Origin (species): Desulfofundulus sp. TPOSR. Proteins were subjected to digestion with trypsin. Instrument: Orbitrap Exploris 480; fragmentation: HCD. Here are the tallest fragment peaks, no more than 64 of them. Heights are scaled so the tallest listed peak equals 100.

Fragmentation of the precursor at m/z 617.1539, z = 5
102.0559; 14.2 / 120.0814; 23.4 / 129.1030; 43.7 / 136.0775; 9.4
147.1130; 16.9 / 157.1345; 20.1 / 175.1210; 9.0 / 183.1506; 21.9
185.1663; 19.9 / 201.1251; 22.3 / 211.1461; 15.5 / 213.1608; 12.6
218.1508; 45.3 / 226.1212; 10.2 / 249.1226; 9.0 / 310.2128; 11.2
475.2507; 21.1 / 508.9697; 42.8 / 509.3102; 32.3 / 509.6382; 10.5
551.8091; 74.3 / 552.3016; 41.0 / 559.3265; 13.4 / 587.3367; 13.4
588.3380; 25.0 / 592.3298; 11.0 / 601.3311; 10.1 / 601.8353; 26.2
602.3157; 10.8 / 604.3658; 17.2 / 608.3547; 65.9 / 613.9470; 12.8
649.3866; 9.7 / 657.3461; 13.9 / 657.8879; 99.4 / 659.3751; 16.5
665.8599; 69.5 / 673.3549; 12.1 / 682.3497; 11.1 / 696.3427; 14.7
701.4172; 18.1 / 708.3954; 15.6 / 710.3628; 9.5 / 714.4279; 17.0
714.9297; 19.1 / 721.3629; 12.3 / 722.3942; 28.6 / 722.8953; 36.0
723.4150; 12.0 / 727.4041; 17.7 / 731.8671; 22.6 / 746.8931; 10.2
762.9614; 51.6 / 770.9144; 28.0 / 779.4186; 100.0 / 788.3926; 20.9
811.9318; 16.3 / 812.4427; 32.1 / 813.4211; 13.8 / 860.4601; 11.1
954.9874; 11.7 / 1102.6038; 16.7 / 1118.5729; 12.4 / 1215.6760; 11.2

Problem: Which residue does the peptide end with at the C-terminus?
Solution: K, lysine.

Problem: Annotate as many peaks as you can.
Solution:
779.4186,b13++
657.8879,y13++
551.8091,b9++
665.8599,b11++
608.3547,y12++
762.9614,y15++
218.1508,y2
129.1030,y1-H2O
508.9697,y15+++
552.3016,b14+++
722.8953,b12++ isotope
722.3942,b12++
770.9144,b13-NH3++
588.3380,y6
120.0814,F immonium
201.1251,y2-NH3
183.1506,int PL-CO
475.2507,y5
185.1663,int LV-CO
714.9297,y14++ isotope
701.4172,y7
714.4279,y14++
147.1130,y1
1102.6038,b9
211.1461,int PL
102.0559,E immonium
657.3461,b11-NH3++
213.1608,int LV
1215.6760,y12
310.2128,int PLV
860.4601,b7
592.3298,b10-H2O++
601.3311,b10++

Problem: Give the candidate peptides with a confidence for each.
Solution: IFREKDAELVEINPLVLSGEKLIAADAK
Certainty: high, 99%

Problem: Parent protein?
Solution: Succinate--CoA ligase [ADP-forming] subunit beta (sucC, A0A1M6BK30, Desulfofundulus thermosubterraneus), residues 176 to 203.